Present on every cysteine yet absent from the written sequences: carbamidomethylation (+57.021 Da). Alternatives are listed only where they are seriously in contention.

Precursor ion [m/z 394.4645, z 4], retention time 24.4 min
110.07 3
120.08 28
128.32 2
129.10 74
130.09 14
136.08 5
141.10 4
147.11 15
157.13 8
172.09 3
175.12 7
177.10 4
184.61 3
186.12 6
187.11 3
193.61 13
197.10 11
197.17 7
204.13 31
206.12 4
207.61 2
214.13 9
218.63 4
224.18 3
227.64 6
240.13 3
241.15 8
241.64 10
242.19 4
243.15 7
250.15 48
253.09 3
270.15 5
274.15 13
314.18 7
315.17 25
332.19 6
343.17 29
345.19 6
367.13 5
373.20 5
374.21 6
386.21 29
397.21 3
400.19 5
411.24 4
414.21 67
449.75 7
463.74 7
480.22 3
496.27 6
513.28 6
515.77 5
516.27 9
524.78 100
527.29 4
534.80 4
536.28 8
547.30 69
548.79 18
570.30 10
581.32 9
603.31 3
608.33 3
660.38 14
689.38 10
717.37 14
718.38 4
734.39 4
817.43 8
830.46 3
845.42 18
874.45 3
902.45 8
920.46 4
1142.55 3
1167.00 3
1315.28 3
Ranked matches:
1. GREALGGRELGFQGK - near certain, 99%
Modified residues: none
Chemical formula: C67H111N23O21
Monoisotopic mass: 1573.8325 Da
Explained intensity: 57%
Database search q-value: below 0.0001
Organism: Mus musculus
Precursor neutral mass: 1573.829 Da
Fragment assignments:
| m/z | ion |
|---|---|
| 120.08 | F immonium |
| 129.10 | y1-H2O |
| 130.09 | y1-NH3 |
| 147.11 | y1 |
| 172.09 | b3²⁺ |
| 186.12 | y2-H2O |
| 187.11 | y2-NH3 |
| 197.10 | b2-NH3 |
| 204.13 | y2 |
| 214.13 | b2 |
| 240.13 | y4²⁺ |
| 314.18 | y3-H2O |
| 315.17 | y3-NH3 |
| 332.19 | y3 |
| 343.17 | b3 |
| 386.21 | a4 |
| 400.19 | int(GGRE) |
| 414.21 | b4 |
| 463.74 | b9²⁺ |
| 496.27 | y9²⁺ |
| 515.77 | y10-H2O²⁺ |
| 516.27 | y10-NH3²⁺ |
| 524.78 | y10²⁺ |
| 527.29 | b5 |
| 536.28 | y5 |
| 548.79 | b11²⁺ |
| 581.32 | y11²⁺ |
| 608.33 | y12-NH3²⁺ |

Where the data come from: Species listed for the study: Homo sapiens and Mus musculus. Sample conditions: strain: C57BL/6; material: cerebellum; genotype: wild type; extract: whole tissue lysate (8 M urea); method: Orbitrap Exploris 480. Peptides were produced with trypsin as the protease. The technique used to fragment the peptides was HCD.